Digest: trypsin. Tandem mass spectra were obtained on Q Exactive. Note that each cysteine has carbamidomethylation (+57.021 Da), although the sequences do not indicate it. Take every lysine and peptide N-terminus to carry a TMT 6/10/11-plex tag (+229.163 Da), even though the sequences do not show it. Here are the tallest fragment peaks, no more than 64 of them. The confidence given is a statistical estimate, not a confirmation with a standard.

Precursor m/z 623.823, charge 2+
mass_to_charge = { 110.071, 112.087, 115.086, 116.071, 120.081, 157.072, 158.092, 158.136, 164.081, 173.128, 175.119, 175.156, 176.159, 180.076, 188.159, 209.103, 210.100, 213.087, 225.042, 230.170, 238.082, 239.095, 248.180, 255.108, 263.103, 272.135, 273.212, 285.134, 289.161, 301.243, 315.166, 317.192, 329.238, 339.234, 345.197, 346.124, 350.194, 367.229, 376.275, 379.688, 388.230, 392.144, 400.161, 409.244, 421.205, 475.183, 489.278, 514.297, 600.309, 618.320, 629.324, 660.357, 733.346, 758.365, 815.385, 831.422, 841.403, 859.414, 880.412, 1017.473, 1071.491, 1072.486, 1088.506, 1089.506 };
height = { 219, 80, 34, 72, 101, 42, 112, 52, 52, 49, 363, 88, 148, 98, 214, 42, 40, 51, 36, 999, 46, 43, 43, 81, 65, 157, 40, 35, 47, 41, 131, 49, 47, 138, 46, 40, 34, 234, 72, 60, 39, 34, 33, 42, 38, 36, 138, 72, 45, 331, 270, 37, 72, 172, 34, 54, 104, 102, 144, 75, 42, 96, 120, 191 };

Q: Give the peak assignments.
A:
Imm-H	110.071
Imm-R-NH3	112.087
Imm-F	120.081
y_1-NH3	158.092
y_1	175.119
tag ion	230.170
int FD	263.103
y_2-NH3	272.135
y_2	289.161
int TVN	315.166
a_1	339.234
int DET	346.124
b_1	367.229
b_4++	379.688
y_3	388.230
int FDE	392.144
b_5-H2O++	421.205
y_4	489.278
b_2	514.297
y_5-H2O	600.309
y_5	618.320
b_3	629.324
y_6	733.346
b_4	758.365
a_5	831.422
b_5-H2O	841.403
b_5	859.414
y_7	880.412

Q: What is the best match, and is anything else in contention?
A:
- HFDETVNR (very high, 99%)

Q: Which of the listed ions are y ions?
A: y1, y2, y3, y4, y5, y6 and y7.

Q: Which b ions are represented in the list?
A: b1, b2, b3, b4 and b5.